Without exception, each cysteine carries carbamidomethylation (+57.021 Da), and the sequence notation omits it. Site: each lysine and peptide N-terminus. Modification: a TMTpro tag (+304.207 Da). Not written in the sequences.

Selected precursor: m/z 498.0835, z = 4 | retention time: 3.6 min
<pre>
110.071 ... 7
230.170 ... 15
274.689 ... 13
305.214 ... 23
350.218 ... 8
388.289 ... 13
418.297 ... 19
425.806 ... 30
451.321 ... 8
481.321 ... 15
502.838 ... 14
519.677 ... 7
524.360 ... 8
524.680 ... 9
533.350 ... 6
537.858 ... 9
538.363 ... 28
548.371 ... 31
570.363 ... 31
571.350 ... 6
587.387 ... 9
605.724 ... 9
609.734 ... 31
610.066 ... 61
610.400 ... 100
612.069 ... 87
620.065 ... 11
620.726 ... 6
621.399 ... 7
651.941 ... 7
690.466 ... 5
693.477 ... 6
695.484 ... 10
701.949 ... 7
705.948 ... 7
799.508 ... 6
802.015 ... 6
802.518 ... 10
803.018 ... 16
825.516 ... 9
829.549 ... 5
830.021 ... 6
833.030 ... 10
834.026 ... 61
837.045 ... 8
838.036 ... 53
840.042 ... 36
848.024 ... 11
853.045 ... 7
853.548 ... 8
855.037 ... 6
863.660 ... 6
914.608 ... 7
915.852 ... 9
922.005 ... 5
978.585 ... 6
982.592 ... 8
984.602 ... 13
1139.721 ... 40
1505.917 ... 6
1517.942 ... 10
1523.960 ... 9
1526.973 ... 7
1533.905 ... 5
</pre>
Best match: LKPGAPLRPK (prob. 0.99)
Mods: only the fixed ones; Chemical formula: C74[13C]21H164N18[15N]6O20; Precursor error: -1.6 ppm; Bonds covered: 6 of 9; Observed mass: 1988.305 Da
Peak labels: 451.321 [y1], 548.371 [y2], 274.689 [y2 2+], 914.608 [y5], 1139.721 [y8], 570.363 [y8 2+], 524.680 [y9 3+], 418.297 [b1], 425.806 [b2 2+], 502.838 [b4 2+], 538.363 [b5 2+], 481.321 [b8 3+], 305.214 [cleaved tag]

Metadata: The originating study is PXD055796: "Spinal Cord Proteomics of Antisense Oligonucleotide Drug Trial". The sample under study is from Homo sapiens. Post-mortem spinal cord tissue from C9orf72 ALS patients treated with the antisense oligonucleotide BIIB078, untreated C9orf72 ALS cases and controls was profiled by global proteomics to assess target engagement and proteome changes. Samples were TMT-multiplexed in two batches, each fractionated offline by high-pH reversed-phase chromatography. Recorded for this sample: run type: fraction series; material: spinal cord tissue; extract: high-pH reversed-phase peptide fraction; fraction: 60. The digest was prepared with trypsin. Which instrument and fragmentation? Orbitrap Astral and HCD.